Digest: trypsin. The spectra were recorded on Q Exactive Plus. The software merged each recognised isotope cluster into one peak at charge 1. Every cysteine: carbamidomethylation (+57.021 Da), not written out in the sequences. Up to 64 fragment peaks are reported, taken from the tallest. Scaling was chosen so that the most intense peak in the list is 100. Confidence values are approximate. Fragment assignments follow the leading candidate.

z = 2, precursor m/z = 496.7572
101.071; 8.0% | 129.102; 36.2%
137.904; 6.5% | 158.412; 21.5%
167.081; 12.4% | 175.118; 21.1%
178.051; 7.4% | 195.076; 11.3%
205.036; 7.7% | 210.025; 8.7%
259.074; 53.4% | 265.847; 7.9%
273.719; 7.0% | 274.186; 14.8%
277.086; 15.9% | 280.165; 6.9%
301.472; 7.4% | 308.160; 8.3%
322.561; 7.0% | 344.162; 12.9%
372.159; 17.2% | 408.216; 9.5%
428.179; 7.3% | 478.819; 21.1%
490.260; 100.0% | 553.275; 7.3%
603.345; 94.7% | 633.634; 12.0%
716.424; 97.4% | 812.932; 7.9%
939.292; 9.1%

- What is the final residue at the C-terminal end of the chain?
  It is arginine (R).

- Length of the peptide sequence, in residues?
  The peptide is 8 residues long.

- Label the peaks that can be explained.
  175.12  y1
259.07  b2-H2O
274.19  y2
277.09  b2
372.16  b3-H2O
490.26  y4
603.35  y5
716.42  y6

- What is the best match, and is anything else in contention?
  EM[+15.9949]IISEVR, probability 0.99